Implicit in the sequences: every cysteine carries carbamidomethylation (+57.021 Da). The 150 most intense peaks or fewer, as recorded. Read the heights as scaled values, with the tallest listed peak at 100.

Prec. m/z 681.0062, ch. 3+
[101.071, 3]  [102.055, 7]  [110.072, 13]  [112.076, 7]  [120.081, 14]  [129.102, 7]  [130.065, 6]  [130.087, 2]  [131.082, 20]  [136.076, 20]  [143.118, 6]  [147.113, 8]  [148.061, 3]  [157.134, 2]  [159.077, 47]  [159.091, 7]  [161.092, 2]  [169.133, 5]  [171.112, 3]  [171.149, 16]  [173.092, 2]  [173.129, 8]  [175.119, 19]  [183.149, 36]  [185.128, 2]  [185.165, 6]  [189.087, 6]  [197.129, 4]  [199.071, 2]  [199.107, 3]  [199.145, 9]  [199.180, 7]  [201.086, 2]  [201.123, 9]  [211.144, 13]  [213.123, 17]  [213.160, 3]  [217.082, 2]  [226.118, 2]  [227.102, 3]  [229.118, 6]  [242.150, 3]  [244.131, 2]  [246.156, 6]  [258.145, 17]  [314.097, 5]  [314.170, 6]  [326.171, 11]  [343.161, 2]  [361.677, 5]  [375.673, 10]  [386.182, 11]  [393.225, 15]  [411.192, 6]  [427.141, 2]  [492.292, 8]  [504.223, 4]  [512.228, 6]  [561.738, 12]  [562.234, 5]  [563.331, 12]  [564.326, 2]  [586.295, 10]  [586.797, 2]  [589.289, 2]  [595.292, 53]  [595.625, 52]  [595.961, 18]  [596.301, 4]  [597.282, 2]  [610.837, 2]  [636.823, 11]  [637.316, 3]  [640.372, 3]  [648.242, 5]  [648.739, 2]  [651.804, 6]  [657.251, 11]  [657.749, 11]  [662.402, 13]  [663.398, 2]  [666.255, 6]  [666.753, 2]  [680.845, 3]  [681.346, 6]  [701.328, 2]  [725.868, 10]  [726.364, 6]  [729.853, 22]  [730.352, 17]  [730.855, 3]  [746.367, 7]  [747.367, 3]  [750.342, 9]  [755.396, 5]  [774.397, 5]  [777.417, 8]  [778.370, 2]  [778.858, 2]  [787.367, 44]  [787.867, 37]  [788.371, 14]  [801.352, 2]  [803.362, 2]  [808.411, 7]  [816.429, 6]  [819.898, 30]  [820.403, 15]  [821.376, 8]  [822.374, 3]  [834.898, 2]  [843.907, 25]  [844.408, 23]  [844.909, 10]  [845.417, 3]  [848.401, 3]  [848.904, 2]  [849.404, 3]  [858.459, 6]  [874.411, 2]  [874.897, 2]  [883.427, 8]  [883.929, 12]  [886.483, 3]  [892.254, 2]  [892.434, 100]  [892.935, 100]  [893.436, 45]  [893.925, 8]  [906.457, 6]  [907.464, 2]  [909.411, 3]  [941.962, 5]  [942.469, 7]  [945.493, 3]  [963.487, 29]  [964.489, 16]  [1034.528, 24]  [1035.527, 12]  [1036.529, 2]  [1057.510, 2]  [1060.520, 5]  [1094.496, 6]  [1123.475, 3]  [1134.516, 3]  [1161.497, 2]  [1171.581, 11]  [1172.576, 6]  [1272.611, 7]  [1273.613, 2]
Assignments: 175.119 y1+ | 246.156 y2+ | 393.225 y3+ | 492.292 y4+ | 563.331 y5+ | 662.402 y6+ | 777.417 y7+ | 906.457 y8+ | 963.487 y9+ | 1034.528 y10+ | 1171.581 y11+ | 586.295 y11++ | 636.823 y12++ | 729.853 y14++ | 787.367 y15++ | 843.907 y16++ | 892.434 y17++ | 595.292 y17+++ | 941.962 y18++ | 159.077 b2+ | 258.145 b3+ | 945.493 y9-H2O+ | 778.370 y15-H2O++ | 778.858 y15-NH3++ | 834.898 y16-H2O++ | 883.427 y17-H2O++ | 883.929 y17-NH3++ | 1060.520 b11-H2O+ | 131.082 a2+ | 143.118 internal AV-CO | 169.133 internal VP-CO | 171.112 internal AV | 183.149 internal PL-CO | 197.129 internal VP | 201.123 internal LD-CO | 211.144 internal PL | 229.118 internal LD | 326.171 internal PLD | 102.055 Imm-E | 110.072 Imm-H | 120.081 Imm-F | 586.797 y11++ 13C | 595.625 y17+++ 13C | 595.961 y17+++ 13C2 | 730.352 y14++ 13C | 730.855 y14++ 13C2 | 787.867 y15++ 13C | 788.371 y15++ 13C2 | 844.408 y16++ 13C | 844.909 y16++ 13C2 | 845.417 y16++ 13C3 | 892.935 y17++ 13C | 893.436 y17++ 13C2 | 907.464 y8+ 13C | 942.469 y18++ 13C | 964.489 y9+ 13C | 1035.527 y10+ 13C | 1036.529 y10+ 13C2 | 1172.576 y11+ 13C
Potential peptides:
1) SAVPLDGETHAGEDVAVFAR [99%]
PTMs: none | Bonds covered: 17 of 19 | Source protein: Alkaline phosphatase, germ cell type (ALPG, P10696) | Protein positions: 442-461 | Protein's organism: Homo sapiens | Precursor neutral mass: 2039.997 Da | Order taken from the database: S1-A2, G7-E8

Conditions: The sample is from Homo sapiens. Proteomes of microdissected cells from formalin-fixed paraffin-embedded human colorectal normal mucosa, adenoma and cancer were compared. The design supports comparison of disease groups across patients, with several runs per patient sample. Experimental condition: material: colorectal tissue, microdissected cells (FFPE); clinical group: cancer. These are HCD spectra.